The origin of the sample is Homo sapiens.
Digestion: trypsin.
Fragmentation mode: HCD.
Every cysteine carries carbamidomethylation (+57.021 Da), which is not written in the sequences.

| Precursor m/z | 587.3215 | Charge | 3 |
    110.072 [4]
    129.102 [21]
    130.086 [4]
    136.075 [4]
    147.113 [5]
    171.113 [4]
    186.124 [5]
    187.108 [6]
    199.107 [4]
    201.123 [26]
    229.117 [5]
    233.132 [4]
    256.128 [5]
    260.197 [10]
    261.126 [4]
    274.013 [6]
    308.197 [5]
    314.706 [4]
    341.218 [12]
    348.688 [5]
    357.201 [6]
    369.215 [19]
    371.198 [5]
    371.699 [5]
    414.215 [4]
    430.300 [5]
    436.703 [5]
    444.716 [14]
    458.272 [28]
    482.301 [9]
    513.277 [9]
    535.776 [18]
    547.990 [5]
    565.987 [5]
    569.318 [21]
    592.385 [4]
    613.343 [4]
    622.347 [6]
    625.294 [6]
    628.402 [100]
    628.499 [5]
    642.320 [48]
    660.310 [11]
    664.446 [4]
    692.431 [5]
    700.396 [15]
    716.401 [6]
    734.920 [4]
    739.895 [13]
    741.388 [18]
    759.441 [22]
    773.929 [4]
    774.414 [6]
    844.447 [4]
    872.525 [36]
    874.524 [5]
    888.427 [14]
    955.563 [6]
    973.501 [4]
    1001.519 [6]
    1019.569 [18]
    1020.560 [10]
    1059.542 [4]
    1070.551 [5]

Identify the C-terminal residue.
K (lysine).

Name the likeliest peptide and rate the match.
DIKGNNVM(+15.99)LMPTGIIK (confident)

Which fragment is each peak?
  129.102 y1-H2O
  130.086 y1-NH3
  147.113 y1
  171.113 internal GI
  186.124 internal KG
  199.107 b4-NH3++
  201.123 a2
  229.117 b2
  233.132 internal M(+15.99)L-CO
  256.128 b5-NH3++
  260.197 y2
  261.126 internal M(+15.99)L
  314.706 y6++
  369.215 internal PTGI
  371.198 b7++
  430.300 y4
  444.716 b8++
  482.301 internal PTGII
  565.987 precursor-CH4SO+++
  625.294 b6-NH3
  628.402 y6
  642.320 b6
  741.388 b7
  759.441 y7
  872.525 y8
  888.427 b8
  955.563 y9-CH4SO
  1001.519 b9
  1019.569 y9

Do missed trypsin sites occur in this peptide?
1, after K3.

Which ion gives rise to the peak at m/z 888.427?
You are looking at b8 at m/z 888.427, which corresponds to the first 8 residues (DIKGNNVM), charge 1+.

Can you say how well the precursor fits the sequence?
The calculated value is m/z 587.3197, and the resulting error is +3.1 ppm.